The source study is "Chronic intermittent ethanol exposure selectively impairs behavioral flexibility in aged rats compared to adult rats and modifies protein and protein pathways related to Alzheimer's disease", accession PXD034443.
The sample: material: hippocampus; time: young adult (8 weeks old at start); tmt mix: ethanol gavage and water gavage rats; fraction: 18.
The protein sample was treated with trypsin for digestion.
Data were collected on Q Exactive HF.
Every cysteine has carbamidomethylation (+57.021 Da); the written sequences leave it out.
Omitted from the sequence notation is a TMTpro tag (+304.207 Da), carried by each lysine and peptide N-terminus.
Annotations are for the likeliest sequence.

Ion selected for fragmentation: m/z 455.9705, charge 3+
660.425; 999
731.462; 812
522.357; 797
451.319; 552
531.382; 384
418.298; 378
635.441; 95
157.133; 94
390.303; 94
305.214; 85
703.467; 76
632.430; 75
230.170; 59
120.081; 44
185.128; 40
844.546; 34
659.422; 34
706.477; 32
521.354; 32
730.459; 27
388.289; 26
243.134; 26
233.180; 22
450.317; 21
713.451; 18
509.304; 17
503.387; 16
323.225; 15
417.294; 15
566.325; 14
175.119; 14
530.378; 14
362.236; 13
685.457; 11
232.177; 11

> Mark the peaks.
int AL-CO at 157.133, int AL at 185.128, int LE at 243.134, intact tag at 305.214, a1 at 390.303, b1 at 418.298, y1 at 451.319, a2 at 503.387, y2 at 522.357, b2 at 531.382, a3 at 632.430, y3 at 635.441, b3 at 660.425, a4 at 703.467, y4 at 706.477, b4-H2O at 713.451, b4 at 731.462, b5 at 844.546

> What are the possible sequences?
ILEALAK
Probability correct: 0.99
Also possible: none in contention

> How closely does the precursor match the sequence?
The expected m/z is 455.9702, making the error +0.6 ppm.